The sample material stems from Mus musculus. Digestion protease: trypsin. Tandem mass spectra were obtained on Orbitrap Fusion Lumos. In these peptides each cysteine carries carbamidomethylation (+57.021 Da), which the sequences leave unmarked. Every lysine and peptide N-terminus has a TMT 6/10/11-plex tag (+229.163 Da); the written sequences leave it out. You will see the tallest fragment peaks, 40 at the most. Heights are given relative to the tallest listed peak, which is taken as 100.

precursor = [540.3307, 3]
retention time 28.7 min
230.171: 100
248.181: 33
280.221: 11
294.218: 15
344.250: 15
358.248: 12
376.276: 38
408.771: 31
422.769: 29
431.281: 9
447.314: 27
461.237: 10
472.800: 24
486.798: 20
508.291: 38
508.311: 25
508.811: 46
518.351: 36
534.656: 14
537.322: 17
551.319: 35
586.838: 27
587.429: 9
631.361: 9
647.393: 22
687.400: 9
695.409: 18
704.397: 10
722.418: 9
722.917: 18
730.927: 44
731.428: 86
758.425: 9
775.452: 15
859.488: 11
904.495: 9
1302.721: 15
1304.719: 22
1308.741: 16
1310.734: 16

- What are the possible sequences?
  {"KQEQEAAK": 0.99}

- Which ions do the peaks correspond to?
  - 230.171: tag ion
- 376.276: y1
- 518.351: y3
- 551.319: b5++
- 422.769: b3++
- 447.314: y2
- 586.838: b6++
- 647.393: y4
- 486.798: b4++
- 775.452: y5
- 294.218: b1++
- 534.656: p-NH3+++
- 358.248: b2++
- 904.495: y6
- 758.425: y5-NH3
- 587.429: b1

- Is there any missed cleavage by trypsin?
  The count is 1, after K1.